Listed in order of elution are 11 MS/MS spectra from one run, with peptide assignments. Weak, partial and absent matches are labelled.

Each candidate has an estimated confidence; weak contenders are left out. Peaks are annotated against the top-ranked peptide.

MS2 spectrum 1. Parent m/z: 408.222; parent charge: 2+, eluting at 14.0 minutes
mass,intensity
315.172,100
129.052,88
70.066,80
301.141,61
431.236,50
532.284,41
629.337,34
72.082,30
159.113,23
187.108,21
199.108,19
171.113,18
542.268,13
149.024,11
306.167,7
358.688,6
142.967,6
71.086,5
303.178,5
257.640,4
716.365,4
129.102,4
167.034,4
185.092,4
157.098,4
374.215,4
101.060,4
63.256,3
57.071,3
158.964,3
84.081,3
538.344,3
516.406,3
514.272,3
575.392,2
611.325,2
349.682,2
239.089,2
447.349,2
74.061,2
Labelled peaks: 303.178 (y3 +AGR); 374.215 (y4 +A); 431.236 (y5 +G); 532.284 (y6 +T); 629.337 (y7 +P); 315.172 (y7^2); 716.365 (y8 +S); 358.688 (y8^2); 187.108 (b2 +VS); 514.272 (y6-H2O); 257.640 (y6-H2O^2); 611.325 (y7-H2O); 306.167 (y7-H2O^2); 349.682 (y8-H2O^2); 159.113 (a2); 157.098 (internal SP-CO); 171.113 (internal PT-CO); 185.092 (internal SP); 199.108 (internal PT); 70.066 (imm P); 72.082 (imm V); 74.061 (imm T)
Hits: {"VSPTGAAGR": "99%"}
Share of listed intensity explained: 68%
Residues whose order the peaks leave open: A7-R9

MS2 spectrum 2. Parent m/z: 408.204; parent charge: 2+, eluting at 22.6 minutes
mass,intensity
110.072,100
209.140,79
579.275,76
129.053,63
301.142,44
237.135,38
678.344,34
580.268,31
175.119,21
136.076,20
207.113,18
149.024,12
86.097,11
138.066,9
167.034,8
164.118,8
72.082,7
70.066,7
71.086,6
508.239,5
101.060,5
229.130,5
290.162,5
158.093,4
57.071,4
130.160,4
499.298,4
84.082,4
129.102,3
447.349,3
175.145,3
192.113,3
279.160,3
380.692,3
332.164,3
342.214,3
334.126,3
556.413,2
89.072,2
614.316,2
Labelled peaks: 175.119 (y1 +R); 508.239 (y4 +C[+45.9877]LA); 579.275 (y5 +A); 678.344 (y6 +V); 237.135 (b2 +HV); 158.093 (y1-NH3); 229.130 (y2-NH3); 342.214 (y3-NH3); 290.162 (b3-H2O); 209.140 (a2); 334.126 (internal AC[+45.9877]L); 72.082 (imm V); 86.097 (imm L/I); 110.072 (imm H)
Hits: {"HVAC[+45.9877]LAR": "90%"}

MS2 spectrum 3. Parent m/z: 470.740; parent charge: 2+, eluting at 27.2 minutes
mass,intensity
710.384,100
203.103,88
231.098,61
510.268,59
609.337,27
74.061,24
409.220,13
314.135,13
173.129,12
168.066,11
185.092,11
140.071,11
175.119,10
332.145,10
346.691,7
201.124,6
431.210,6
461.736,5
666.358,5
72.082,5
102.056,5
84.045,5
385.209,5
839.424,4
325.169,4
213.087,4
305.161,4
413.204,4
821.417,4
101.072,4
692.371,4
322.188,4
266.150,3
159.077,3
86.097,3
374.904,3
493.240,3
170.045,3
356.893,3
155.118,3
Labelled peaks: 175.119 (y1 +R); 322.188 (y2 +F); 409.220 (y3 +S); 510.268 (y4 +T); 609.337 (y5 +V); 710.384 (y6 +T); 839.424 (y7 +E); 231.098 (b2 +TE); 332.145 (b3 +T); 431.210 (b4 +V); 305.161 (y2-NH3); 493.240 (y4-NH3); 692.371 (y6-H2O); 346.691 (y6-H2O^2); 821.417 (y7-H2O); 213.087 (b2-H2O); 314.135 (b3-H2O); 413.204 (b4-H2O); 74.061 (a1); 203.103 (a2); 461.736 (precursor-H2O^2); 173.129 (internal TV-CO); 201.124 (internal TV); 72.082 (imm V); 84.045 (imm E-H2O); 102.056 (imm E)
Hits: {"TETVTSFR": "99%"}
Share of listed intensity explained: 87%
Residues whose order the peaks leave open: none

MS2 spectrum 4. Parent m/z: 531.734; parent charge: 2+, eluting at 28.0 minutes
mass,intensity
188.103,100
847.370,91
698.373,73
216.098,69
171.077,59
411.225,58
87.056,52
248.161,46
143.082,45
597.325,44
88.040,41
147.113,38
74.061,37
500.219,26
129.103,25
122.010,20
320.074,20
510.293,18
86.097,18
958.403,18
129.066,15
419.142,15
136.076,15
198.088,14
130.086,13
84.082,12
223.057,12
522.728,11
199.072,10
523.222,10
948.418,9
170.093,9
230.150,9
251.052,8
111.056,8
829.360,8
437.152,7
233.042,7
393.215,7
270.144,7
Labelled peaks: 147.113 (y1 +K); 248.161 (y2 +T); 411.225 (y3 +Y); 510.293 (y4 +V); 597.325 (y5 +S); 698.373 (y6 +T); 847.370 (y7 +C[+45.9877]); 948.418 (y8 +T); 216.098 (b2 +NT); 129.103 (y1-H2O); 130.086 (y1-NH3); 230.150 (y2-H2O); 393.215 (y3-H2O); 829.360 (y7-H2O); 198.088 (b2-H2O); 199.072 (b2-NH3); 87.056 (a1); 188.103 (a2); 522.728 (precursor-H2O^2); 523.222 (precursor-NH3^2); 223.057 (internal TC[+45.9877]-CO); 233.042 (internal TC[+45.9877]-H2O); 251.052 (internal TC[+45.9877]); 437.152 (internal C[+45.9877]TSV); 74.061 (imm T); 84.082 (imm K-NH3); 136.076 (imm Y)
Hits: {"NTC[+45.9877]TSVYTK": "90%"}

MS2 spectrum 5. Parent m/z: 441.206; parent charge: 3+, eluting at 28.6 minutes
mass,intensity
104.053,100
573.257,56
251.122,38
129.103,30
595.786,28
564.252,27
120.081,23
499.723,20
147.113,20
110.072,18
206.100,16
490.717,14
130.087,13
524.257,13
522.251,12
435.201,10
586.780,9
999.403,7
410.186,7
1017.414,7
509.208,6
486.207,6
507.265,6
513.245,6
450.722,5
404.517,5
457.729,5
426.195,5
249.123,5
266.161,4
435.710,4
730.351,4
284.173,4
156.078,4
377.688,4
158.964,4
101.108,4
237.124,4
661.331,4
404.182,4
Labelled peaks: no assignments
Hits: no reliable match

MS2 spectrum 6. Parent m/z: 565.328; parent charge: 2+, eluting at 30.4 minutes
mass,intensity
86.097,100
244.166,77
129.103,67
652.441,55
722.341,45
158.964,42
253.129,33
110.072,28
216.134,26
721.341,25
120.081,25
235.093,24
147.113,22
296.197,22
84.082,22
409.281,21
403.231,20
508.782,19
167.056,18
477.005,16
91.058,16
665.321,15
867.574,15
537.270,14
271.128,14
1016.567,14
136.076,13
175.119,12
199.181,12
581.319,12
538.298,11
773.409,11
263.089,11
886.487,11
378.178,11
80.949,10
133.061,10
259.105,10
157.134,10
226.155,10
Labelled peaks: 147.113 (y1 +K); 244.166 (y2 +P); 652.441 (y6); 867.574 (y8 +SK); 1016.567 (y9 +C[+45.9877]); 508.782 (y9^2); 263.089 (b2 +IC[+45.9877]); 773.409 (b7); 886.487 (b8 +L); 129.103 (y1-H2O); 226.155 (y2-H2O); 235.093 (a2); 296.197 (internal PVV); 409.281 (internal PVVL); 84.082 (imm K-NH3); 86.097 (imm L/I)
Hits: {"IC[+45.9877]SKPVVLPK": "90%"}

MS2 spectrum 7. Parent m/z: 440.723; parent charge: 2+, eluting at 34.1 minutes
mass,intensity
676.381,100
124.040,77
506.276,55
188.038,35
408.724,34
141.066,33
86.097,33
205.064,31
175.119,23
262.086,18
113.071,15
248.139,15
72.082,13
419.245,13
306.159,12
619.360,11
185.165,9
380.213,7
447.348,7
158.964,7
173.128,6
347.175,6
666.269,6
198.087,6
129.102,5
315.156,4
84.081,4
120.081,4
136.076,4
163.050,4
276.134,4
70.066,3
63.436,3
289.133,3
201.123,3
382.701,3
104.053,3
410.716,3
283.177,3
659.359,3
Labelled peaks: 175.119 (y1 +R); 306.159 (y2 +M); 419.245 (y3 +L); 506.276 (y4 +S); 619.360 (y5 +L); 676.381 (y6 +G); 205.064 (b2 +GM[Oxidation]); 262.086 (b3 +G); 289.133 (y2-NH3); 659.359 (y6-NH3); 141.066 (b2-CH4SO); 198.087 (b3-CH4SO); 408.724 (precursor-CH4SO^2); 173.128 (internal LS-CO); 201.123 (internal LS); 86.097 (imm L/I); 104.053 (imm M)
Hits: {"GM[Oxidation]GLSLMR": "99%"}
Share of listed intensity explained: 61%
Residues whose order the peaks leave open: G1-M2

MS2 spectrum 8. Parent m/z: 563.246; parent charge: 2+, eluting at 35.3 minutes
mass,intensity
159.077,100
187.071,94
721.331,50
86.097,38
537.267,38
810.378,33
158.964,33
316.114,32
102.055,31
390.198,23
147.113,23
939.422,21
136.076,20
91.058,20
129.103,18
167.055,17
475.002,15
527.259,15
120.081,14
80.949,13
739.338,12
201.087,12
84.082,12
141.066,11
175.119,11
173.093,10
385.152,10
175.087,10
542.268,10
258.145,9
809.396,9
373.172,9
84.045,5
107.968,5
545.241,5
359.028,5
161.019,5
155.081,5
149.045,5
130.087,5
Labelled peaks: no assignments
Hits: unknown

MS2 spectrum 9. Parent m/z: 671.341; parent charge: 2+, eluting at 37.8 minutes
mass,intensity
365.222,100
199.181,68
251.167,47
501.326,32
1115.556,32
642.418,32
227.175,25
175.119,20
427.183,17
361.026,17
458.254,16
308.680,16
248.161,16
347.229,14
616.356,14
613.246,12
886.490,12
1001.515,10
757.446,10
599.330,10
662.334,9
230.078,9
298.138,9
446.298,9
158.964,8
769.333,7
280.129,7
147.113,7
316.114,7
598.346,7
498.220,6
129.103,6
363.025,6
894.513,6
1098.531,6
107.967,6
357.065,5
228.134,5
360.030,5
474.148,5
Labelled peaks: no assignments
Hits: unassigned
Seems to contain ions of: LLNDEDPVVVTK/2 at m/z 671.37, with 147.113 (y1); 227.175 (b2); 248.161 (y2); 347.229 (y3); 446.298 (y4); 642.418 (y6); 757.446 (y7); 886.490 (y8); 1001.515 (y9); 1115.556 (y10)

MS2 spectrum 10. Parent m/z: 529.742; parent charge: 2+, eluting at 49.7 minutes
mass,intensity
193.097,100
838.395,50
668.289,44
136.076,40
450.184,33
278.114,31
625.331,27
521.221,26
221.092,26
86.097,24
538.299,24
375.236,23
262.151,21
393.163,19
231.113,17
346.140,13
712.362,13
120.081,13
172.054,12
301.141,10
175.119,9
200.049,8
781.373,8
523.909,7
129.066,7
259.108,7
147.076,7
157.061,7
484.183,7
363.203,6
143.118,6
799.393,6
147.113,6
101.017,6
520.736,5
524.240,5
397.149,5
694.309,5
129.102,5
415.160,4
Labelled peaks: 147.113 (y1 +K); 393.163 (y3 +PC[+45.9877]); 450.184 (y4 +G); 521.221 (y5 +A); 668.289 (y6 +F); 781.373 (y7 +L); 838.395 (y8 +G); 221.092 (b2 +GY); 278.114 (b3 +G); 129.102 (y1-H2O); 193.097 (a2); 520.736 (precursor-H2O^2); 129.066 (internal AG); 86.097 (imm L/I); 120.081 (imm F); 136.076 (imm Y)
Hits: {"GYGLFAGPC[+45.9877]K": "90%"}

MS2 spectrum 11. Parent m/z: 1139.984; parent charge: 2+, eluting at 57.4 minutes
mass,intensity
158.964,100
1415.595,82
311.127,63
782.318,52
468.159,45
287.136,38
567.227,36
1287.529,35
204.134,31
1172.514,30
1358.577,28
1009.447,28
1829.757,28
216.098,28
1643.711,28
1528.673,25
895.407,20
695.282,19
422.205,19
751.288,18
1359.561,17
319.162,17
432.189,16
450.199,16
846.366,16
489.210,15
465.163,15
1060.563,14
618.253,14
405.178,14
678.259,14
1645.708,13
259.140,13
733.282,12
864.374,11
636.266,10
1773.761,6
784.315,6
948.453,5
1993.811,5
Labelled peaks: 204.134 (y2 +GK); 319.162 (y3 +D); 468.159 (y4 +C[+45.9877]); 567.227 (y5 +V); 695.282 (y6 +Q); 782.318 (y7 +S); 895.407 (y8 +L); 1009.447 (y9 +N); 1172.514 (y10 +Y); 1287.529 (y11 +D); 1358.577 (y12 +A); 1415.595 (y13 +G); 1528.673 (y14 +L); 1643.711 (y15 +D); 1829.757 (y17 +GE); 216.098 (b3 +TGG); 287.136 (b4 +A); 450.199 (b5 +Y); 636.266 (b7 +GE); 751.288 (b8 +D); 864.374 (b9 +L); 678.259 (y6-NH3); 432.189 (b5-H2O); 489.210 (b6-H2O); 618.253 (b7-H2O); 733.282 (b8-H2O); 846.366 (b9-H2O); 259.140 (a4); 422.205 (a5); 465.163 (internal YGED)
Hits: {"TGGAYGEDLGADYNLSQVC[+45.9877]DGK": "90%"}

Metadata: The sample derives from Homo sapiens. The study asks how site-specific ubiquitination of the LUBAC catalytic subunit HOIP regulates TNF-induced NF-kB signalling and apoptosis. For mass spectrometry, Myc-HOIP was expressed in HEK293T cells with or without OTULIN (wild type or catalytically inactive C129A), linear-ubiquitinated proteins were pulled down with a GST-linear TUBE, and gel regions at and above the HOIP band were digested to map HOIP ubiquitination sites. Experimental condition: strain: HEK293T; material: cells; extract: GST-linear TUBE pulldown, in-gel tryptic digest. The digestion used trypsin. Instrument and fragmentation method: Q Exactive, HCD.